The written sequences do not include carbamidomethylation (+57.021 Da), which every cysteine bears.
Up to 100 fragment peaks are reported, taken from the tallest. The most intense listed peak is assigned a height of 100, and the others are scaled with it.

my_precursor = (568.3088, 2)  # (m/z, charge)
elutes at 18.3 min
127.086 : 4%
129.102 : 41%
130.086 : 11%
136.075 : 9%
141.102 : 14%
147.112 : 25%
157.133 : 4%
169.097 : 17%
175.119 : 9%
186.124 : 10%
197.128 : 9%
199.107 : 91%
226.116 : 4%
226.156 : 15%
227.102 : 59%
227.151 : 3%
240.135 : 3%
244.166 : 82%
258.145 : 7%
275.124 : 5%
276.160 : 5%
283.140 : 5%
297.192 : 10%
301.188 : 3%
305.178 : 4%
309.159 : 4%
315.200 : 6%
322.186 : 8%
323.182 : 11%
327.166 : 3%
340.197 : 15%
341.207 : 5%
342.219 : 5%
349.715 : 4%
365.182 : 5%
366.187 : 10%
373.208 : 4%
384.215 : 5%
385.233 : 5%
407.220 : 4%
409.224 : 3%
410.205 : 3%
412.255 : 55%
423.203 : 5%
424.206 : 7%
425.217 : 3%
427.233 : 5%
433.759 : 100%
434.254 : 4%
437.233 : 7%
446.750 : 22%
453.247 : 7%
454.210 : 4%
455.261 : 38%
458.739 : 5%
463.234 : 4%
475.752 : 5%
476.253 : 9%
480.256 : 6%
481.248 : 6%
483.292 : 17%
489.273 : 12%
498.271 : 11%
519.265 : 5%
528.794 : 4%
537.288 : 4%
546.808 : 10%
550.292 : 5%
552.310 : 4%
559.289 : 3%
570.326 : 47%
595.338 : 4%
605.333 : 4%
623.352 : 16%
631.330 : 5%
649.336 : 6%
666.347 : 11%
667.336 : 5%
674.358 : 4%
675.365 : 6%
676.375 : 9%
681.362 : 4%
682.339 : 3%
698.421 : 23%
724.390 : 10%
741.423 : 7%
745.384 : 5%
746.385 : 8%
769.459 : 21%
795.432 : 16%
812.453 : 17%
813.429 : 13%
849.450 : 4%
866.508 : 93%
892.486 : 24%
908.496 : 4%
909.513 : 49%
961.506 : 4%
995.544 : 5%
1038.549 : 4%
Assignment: unidentified
Precursor neutral mass: 1134.603 Da

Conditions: Derived from Mus musculus. Sample details: material: liver; extract: carbamyl-lysine peptide immunoenrichment. Digestion enzyme: trypsin. Peptides were fragmented with HCD and the spectra were recorded on Orbitrap Fusion Lumos.